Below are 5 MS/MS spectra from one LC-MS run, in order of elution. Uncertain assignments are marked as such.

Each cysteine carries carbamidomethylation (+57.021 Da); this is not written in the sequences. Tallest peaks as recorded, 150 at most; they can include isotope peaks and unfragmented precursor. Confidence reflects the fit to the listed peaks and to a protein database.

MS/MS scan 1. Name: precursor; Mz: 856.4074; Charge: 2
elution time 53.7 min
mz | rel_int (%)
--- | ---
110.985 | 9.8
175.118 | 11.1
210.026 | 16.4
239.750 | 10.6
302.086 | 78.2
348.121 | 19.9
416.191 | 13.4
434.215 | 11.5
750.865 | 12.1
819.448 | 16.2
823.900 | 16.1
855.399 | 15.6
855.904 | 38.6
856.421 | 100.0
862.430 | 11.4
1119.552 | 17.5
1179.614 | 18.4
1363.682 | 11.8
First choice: AEM[Oxidation]PFGSIEATREEK at M+1
Chance of being right: 0.60
Measured neutral mass: 1710.800 Da (M+1 peak)
Annotation:
* 348.121 = b3
* 823.900 = precursor-CH4SO++
* 855.904 = precursor++
* 862.430 = y7
* 1119.552 = y10
* 1363.682 = y12

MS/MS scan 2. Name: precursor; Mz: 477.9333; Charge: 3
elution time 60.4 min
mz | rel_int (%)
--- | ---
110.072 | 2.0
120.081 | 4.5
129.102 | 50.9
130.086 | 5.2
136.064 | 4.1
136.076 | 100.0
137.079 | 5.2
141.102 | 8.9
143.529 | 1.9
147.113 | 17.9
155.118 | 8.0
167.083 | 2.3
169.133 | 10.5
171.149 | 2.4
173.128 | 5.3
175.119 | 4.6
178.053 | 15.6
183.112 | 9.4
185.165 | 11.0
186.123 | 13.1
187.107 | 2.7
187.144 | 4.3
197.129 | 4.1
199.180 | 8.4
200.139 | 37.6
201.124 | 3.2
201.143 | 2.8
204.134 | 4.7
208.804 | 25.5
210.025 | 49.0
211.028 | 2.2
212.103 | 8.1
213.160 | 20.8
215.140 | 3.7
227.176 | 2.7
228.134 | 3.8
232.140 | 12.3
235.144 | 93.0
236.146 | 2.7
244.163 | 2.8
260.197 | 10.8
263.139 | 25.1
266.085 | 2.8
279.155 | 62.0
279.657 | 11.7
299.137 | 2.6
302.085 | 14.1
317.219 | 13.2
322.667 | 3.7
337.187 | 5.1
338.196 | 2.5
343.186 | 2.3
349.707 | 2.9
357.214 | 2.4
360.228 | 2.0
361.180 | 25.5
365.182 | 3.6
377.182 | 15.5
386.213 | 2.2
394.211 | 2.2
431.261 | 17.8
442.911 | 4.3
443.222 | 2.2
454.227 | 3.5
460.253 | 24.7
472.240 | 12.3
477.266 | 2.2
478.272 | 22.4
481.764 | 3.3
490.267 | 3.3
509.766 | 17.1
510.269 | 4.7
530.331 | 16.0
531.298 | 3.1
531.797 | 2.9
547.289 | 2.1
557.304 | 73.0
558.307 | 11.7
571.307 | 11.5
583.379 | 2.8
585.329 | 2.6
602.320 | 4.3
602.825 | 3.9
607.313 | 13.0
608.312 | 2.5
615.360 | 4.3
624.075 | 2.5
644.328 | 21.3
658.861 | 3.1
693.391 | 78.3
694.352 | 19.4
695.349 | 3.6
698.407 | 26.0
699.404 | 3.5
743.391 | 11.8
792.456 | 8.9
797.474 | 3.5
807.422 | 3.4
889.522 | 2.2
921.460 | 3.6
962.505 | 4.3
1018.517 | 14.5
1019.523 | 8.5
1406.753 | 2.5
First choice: NLGKPNLSESMLK at M+1
Chance of being right: 0.90
Theoretical neutral mass: 1429.7599 Da; Bonds covered: 9 of 12; Measured neutral mass: 1430.778 Da (M+1 peak); Order not shown by the fragments: G3-K4, E9-M11
Annotation:
* 129.102 = y1-H2O
* 130.086 = y1-NH3
* 147.113 = y1
* 200.139 = a2
* 201.143 = a2 13C
* 228.134 = b2
* 260.197 = y2
* 460.253 = y4-H2O
* 509.766 = y9++
* 510.269 = y9++ 13C
* 602.320 = y11++
* 602.825 = y11++ 13C
* 607.313 = y5
* 608.312 = y5 13C
* 658.861 = y12++
* 694.352 = y6
* 807.422 = y7
* 921.460 = y8
* 1018.517 = y9
* 1019.523 = y9 13C

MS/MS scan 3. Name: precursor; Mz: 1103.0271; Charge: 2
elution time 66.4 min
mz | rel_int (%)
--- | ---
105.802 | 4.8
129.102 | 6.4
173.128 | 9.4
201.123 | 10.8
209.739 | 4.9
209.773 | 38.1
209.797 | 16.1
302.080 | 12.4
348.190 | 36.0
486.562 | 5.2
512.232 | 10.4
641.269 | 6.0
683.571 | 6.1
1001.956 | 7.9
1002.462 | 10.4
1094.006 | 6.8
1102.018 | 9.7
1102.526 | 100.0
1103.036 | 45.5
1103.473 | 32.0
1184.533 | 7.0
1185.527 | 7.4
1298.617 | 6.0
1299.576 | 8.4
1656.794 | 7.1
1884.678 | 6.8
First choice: TVFVTDLENGKQTEESYDK at M+2
Chance of being right: 0.85
Theoretical neutral mass: 2202.0328 Da; Bonds covered: 5 of 18; Measured neutral mass: 2204.040 Da (M+2 peak); Order not shown by the fragments: T1-V2, V4-N9, G10-E14, S16-K19
Annotation:
* 129.102 = y1-H2O
* 173.128 = a2
* 201.123 = b2
* 348.190 = b3
* 512.232 = y4
* 641.269 = y5
* 1001.956 = y17++
* 1002.462 = y17++ 13C
* 1102.018 = precursor++
* 1102.526 = precursor++ 13C
* 1103.036 = precursor++ 13C2
* 1184.533 = y10
* 1185.527 = y10 13C

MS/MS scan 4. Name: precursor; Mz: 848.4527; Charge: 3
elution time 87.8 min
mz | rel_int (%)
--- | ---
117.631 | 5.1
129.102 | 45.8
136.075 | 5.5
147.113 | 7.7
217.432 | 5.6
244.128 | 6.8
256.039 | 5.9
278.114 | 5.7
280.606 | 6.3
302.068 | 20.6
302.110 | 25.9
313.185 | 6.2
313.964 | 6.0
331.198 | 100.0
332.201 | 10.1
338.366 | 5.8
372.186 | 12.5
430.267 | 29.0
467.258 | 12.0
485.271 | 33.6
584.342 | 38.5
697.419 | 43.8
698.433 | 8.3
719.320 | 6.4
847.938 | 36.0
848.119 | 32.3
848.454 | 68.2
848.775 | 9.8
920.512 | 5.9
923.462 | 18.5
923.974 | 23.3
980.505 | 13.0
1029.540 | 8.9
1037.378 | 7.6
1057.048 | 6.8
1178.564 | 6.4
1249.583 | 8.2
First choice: AGDKLVLPVDSVVAEKFDNDVPSK at M+1
Chance of being right: 0.90
Theoretical neutral mass: 2541.3326 Da; Bonds covered: 8 of 23; Measured neutral mass: 2542.336 Da (M+1 peak); Order not shown by the fragments: A1-K4, P8-A14, E15-D20, P22-S23
Annotation:
* 129.102 = y1-H2O
* 147.113 = y1
* 244.128 = int DK
* 313.185 = y3-H2O
* 331.198 = y3
* 332.201 = y3 13C
* 372.186 = b4
* 430.267 = y4
* 467.258 = b5-H2O
* 485.271 = b5
* 584.342 = b6
* 697.419 = b7
* 848.119 = precursor+++
* 848.454 = precursor+++ 13C
* 923.462 = y17++
* 1029.540 = y19++
* 1057.048 = b20++
* 1178.564 = y10

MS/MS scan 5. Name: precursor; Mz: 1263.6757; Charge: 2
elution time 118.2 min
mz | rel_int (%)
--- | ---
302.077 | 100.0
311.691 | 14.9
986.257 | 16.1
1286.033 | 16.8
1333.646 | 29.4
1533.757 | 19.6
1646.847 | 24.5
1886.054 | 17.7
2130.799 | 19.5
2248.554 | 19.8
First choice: LAQPNEILLTVDAMTGQNAVEVAK at M+1
Chance of being right: 0.60
Measured neutral mass: 2525.337 Da (M+1 peak)
Annotation:
* 1333.646 = y13
* 1533.757 = y15
* 1646.847 = y16

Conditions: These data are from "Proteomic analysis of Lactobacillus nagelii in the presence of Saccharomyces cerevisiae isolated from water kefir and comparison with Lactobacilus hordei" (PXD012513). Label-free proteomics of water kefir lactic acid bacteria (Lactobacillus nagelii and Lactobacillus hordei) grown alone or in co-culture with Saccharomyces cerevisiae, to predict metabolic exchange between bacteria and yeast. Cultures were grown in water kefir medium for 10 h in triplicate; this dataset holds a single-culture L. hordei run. Enzyme: trypsin. Run on Q Exactive HF, fragmented with HCD.